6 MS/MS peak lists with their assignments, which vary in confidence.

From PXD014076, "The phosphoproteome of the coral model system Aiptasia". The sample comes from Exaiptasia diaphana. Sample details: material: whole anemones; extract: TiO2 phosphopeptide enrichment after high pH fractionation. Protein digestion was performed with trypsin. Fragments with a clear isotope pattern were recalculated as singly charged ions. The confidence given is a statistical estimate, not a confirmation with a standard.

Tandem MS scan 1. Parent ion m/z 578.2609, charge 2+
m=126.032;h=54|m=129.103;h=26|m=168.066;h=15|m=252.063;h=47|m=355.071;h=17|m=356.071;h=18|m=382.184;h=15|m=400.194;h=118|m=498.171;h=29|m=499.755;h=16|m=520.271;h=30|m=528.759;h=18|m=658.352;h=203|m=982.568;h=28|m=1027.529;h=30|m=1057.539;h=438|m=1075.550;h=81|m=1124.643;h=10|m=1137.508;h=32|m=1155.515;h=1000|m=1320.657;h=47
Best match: SRSS(+79.97)PPTTSR - doubtful, 35% or S(+79.97)RSSPPTTSR - doubtful, 15% or SRS(+79.97)SPPTTSR - doubtful, 10%
These differ only in where the modification sits.
Peaks accounted for under the best match:
1155.515	parent
658.352	y6
400.194	b4-H3PO4
498.171	b4

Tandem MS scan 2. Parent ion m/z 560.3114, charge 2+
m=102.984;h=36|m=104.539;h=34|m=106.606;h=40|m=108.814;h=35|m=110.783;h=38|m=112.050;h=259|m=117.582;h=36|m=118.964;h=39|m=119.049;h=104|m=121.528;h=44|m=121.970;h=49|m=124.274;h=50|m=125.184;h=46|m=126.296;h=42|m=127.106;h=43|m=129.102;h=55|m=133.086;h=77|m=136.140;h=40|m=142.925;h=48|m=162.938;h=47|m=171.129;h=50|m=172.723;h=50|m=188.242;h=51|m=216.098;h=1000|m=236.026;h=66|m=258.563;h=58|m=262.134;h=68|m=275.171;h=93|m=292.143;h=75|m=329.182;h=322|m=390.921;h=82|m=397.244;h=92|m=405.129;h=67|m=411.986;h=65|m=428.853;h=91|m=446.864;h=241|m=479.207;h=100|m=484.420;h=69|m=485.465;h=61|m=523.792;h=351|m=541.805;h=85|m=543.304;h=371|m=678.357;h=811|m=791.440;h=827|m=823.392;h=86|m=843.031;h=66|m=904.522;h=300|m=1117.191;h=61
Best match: TNILGQFAGAK - fairly confident, 90%
Calculated mass: 1118.6084 Da | Precursor error: -0.1 ppm | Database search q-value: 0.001 | Order not fixed by the main ion series: T1-N2, G5-A8, G9-K11
Peaks accounted for:
216.098	b2
791.440	y8
678.357	y7
329.182	b3
904.522	y9
275.171	y3
129.102	y1-H2O

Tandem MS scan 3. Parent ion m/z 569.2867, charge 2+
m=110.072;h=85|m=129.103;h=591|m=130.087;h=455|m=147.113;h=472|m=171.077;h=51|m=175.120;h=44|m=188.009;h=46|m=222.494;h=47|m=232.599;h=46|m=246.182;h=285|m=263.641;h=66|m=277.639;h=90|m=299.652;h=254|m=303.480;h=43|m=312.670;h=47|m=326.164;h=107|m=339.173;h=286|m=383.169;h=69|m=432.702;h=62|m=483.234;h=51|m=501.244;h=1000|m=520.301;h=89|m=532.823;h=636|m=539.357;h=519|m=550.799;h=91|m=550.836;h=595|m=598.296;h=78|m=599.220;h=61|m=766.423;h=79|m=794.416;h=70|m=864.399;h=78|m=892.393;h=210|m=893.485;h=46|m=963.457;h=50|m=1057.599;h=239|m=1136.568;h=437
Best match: SSRTS(+79.97)PPVVK - tentative, 60% or SS(+79.97)RTSPPVVK - doubtful, 10% or S(+79.97)SRTSPPVVK - doubtful, 10%
These differ only in where the modification sits.
Peaks accounted for under the best match:
501.244	b5-H3PO4
129.103	y1-H2O
539.357	y5
147.113	y1
130.087	y1-NH3
246.182	y2
299.652	b6-H3PO4^2
892.393	b8
520.301	parent-H3PO4^2
598.296	b6-H3PO4
864.399	a8
794.416	b8-H3PO4
599.220	b5
893.485	b9-H3PO4

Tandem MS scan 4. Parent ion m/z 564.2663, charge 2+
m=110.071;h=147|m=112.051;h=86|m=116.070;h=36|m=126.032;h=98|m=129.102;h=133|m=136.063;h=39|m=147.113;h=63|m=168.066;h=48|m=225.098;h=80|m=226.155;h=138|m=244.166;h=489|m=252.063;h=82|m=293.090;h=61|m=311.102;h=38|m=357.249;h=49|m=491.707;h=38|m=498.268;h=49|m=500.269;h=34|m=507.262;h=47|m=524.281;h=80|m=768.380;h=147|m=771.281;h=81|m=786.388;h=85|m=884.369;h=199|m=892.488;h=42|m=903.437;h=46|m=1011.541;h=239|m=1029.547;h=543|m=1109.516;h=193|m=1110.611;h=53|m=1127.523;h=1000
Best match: HSS(+79.97)ELHLPK - confident, 98%
Calculated mass: 1126.5172 Da | Precursor error: +0.7 ppm | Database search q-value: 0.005 | Order not fixed by the main ion series: H1-S2, S3-H6
Peaks accounted for:
1127.523	parent
244.166	y2
884.369	b7
110.071	H immonium
226.155	y2-H2O
129.102	y1-H2O
786.388	b7-H3PO4
771.281	b6
225.098	b2
147.113	y1
357.249	y3
903.437	y7
892.488	y8-H3PO4

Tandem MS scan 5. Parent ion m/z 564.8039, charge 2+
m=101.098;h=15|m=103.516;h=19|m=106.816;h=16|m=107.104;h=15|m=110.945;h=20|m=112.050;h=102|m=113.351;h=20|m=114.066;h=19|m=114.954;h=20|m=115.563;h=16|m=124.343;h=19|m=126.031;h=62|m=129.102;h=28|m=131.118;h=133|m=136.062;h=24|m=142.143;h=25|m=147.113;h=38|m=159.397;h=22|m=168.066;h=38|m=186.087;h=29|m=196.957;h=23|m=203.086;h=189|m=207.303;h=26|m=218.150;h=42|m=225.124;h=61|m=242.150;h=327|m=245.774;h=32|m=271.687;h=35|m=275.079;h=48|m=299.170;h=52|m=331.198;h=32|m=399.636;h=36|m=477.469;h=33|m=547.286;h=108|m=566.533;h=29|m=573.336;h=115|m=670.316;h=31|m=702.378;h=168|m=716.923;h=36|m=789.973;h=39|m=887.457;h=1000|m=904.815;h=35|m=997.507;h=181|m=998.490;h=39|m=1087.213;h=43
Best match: LQGQEGANIAK - confident, 99%
Calculated mass: 1127.5935 Da | Precursor error: -0.2 ppm | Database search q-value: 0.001 | Order not fixed by the main ion series: L1-Q2, G6-I9
Peaks accounted for:
887.457	y9
242.150	b2
997.507	y10-H2O
702.378	y7
573.336	y6
225.124	b2-NH3
299.170	b3
218.150	y2
998.490	y10-NH3
147.113	y1
186.087	internal QG
129.102	y1-H2O

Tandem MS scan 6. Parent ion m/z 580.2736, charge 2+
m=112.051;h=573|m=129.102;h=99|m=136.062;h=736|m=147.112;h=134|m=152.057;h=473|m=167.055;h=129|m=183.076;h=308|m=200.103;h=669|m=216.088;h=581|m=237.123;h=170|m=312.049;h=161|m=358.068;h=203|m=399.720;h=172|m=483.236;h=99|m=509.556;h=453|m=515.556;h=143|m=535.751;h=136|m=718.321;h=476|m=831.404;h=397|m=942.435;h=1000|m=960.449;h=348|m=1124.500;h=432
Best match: AQEIY(+79.97)QSLK - fairly confident, 95%
Calculated mass: 1158.5322 Da | Precursor error: +0.4 ppm | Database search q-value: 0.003 | Order not fixed by the main ion series: A1-Q2, Y5-L8
Peaks accounted for:
942.435	y7-H2O
200.103	b2
718.321	y5
831.404	y6
960.449	y7
183.076	b2-NH3
535.751	y8-H2O^2
147.112	y1
129.102	y1-H2O